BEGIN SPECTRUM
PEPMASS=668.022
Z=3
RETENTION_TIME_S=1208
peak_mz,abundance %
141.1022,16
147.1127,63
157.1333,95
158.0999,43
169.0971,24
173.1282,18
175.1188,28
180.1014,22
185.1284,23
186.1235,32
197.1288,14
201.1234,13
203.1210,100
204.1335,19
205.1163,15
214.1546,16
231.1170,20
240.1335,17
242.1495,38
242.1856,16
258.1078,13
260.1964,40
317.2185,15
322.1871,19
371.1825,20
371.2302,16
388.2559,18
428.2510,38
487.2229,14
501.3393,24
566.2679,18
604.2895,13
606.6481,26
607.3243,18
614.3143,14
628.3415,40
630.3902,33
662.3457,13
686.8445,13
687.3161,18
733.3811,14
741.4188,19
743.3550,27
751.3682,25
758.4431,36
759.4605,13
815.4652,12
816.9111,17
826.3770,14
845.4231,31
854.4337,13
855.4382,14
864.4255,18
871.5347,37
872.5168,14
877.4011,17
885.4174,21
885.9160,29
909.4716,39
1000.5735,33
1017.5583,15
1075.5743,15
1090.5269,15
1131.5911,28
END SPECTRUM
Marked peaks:
147.11,y1 +K
260.20,y2 +L
388.26,y3 +Q
501.34,y4 +I
630.39,y5 +E
758.44,y6 +Q
871.53,y7 +L
1000.57,y8 +E
845.42,y13²⁺
909.47,y14²⁺ +K
606.65,y14³⁺
185.13,b2 +AL
428.25,b4 +KD
614.31,b5 +E[Carbamidomethyl]
743.36,b6 +E
566.27,b9²⁺ +KME
686.84,b11²⁺ +LQ
751.37,b12²⁺ +E
242.19,y2-H2O
371.23,y3-NH3
741.42,y6-NH3
854.43,b7-NH3
157.13,a2
662.35,p-NH3³⁺
214.15,int(LQ-CO)
242.15,int(LQ)
258.11,int(QE)
855.44,b7-NH3 13C
Candidate: ALKDE[Carbamidomethyl]EKMELQEIQLK - 0.35; alternatively ALK[Carbamidomethyl]DEEKMELQEIQLK - 0.25; alternatively ALKD[Carbamidomethyl]EEKMELQEIQLK - 0.05
Too few site-determining ions to place the modification firmly.

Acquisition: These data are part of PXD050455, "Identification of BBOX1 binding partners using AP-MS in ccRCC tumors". Sample species: Homo sapiens. Recorded for this sample: material: cell-derived xenograft tumor; extract: HA-agarose immunoprecipitate, tryptic digest. Proteins were subjected to digestion with trypsin. The measurements used Q Exactive HF as the mass spectrometer and HCD for fragmentation.